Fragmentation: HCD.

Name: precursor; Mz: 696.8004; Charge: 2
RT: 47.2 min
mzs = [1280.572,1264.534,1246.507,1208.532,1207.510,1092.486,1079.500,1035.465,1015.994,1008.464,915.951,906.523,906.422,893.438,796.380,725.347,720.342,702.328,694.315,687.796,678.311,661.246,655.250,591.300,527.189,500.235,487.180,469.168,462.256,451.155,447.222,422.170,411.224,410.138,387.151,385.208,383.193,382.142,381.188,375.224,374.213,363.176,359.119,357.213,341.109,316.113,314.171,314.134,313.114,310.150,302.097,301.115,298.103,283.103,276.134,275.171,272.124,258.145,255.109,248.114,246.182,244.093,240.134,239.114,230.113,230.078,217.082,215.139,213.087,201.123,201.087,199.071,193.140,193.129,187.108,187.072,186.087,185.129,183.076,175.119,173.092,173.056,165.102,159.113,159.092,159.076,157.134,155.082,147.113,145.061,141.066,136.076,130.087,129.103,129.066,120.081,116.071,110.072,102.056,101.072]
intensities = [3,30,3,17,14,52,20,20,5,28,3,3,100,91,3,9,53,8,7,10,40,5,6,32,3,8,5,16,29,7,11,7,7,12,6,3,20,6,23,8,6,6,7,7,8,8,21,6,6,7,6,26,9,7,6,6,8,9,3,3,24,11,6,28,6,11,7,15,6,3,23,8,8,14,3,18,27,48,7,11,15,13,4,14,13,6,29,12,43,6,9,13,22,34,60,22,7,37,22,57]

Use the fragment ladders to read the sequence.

Neutral mass 1391.586 Da (precursor m/z 696.8004, 2+).

y ions in order from the C-terminus, measured from water plus a proton (19.018):
y1 147.113: +128.095 = K
y2 246.182: +99.069 = V
y3 375.224: +129.042 = E
y4 462.256: +87.032 = S
y5 591.300: +129.044 = E
y6 720.342: +129.042 = E
y7 906.422: +186.080 = W
y8 1035.465: +129.043 = E
y9 1092.486: +57.021 = G
y10 1207.510: +115.024 = D
y11 1264.534: +57.024 = G
Last y ion to MH+: 128.06 = possibly Q, or A + G (order not shown)

b series, read from the N-terminus, beginning at a proton (1.007):
b 129.066: +128.059 = possibly Q, or A + G (order not shown)
b 186.087: +57.021 = G
b 301.115: +115.028 = D
b 487.180: +186.065 = possibly W, or A + D, or E + G (order not shown)

Result: [128.059]GDGEWEESEVK, incomplete where a mass is shown.

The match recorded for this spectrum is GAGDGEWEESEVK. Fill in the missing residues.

GA accounts for the 128.059 gap (calc. 128.059).
The whole peptide comes to 1391.584 Da, against 1391.586 measured.

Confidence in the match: very high
Peaks accounted for: 906.42 -> y7; 129.07 -> b2; 101.07 -> a2; 720.34 -> y6; 1092.49 -> y9; 147.11 -> y1; 129.10 -> y1-H2O; 591.30 -> y5; 1264.53 -> y11; 462.26 -> y4; 186.09 -> b3; 301.12 -> b4; 246.18 -> y2; 130.09 -> y1-NH3; 102.06 -> imm(E); 1035.47 -> y8; 187.07 -> GE internal; 469.17 -> b6-H2O; 1207.51 -> y10; 159.09 -> imm(W); 173.06 -> GD internal; 230.08 -> GDG internal; 244.09 -> AGD internal; 687.80 -> parent-H2O²⁺; 702.33 -> y6-H2O; 199.07 -> ES-H2O internal; 375.22 -> y3; 283.10 -> b4-H2O; 217.08 -> ES internal; 359.12 -> GDGE internal; 357.21 -> y3-H2O; 159.08 -> GE-CO internal; 145.06 -> GD-CO internal; 655.25 -> b7-H2O; 302.10 -> DGE internal; 487.18 -> b6